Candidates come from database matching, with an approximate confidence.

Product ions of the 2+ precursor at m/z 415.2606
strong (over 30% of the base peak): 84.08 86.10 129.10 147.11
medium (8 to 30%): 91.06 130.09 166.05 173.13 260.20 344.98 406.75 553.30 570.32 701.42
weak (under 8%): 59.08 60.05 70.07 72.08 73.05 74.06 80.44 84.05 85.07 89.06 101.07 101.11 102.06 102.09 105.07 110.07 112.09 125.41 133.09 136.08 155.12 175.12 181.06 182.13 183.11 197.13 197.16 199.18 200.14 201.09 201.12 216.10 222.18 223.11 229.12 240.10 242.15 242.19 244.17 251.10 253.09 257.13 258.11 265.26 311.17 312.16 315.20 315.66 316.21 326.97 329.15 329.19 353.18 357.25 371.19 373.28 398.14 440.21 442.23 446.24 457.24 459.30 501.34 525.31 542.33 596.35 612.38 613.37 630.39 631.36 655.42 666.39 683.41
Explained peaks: 147.11 = y1 +K, 260.20 = y2 +I, 373.28 = y3 +L, 501.34 = y4 +Q, 630.39 = y5 +E, 701.42 = y6 +A, 200.14 = b2 +KA, 329.19 = b3 +E, 457.24 = b4 +Q, 229.12 = b4 2+, 570.32 = b5 +L, 683.41 = b6 +I, 129.10 = y1-H2O, 130.09 = y1-NH3, 242.19 = y2-H2O, 612.38 = y5-H2O, 182.13 = b2-H2O, 183.11 = b2-NH3, 311.17 = b3-H2O, 312.16 = b3-NH3, 440.21 = b4-NH3, 553.30 = b5-NH3, 666.39 = b6-NH3, 101.11 = a1, 542.33 = a5, 655.42 = a6, 406.75 = precursor-NH3 2+, 201.09 = int AE, 240.10 = int EQ-H2O, 242.15 = int QL, 258.11 = int EQ, 329.15 = int AEQ, 442.23 = int AEQL, 84.05 = imm(E-H2O), 84.08 = imm(K-NH3), 86.10 = imm(L/I), 101.07 = imm(Q), 102.06 = imm(E)
Likeliest peptide: KAEQLIK
Estimated probability: 99%
Next best: none in contention
PTMs: none | Share of listed intensity explained: 73% | Organism: Homo sapiens | Neutral mass: 828.507 Da | Order not fixed by the main ion series: none

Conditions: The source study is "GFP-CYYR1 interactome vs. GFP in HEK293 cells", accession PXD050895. The analysed material came from Homo sapiens. For digestion, trypsin was used. Fragmentation was carried out by HCD, with Q Exactive HF-X as the instrument.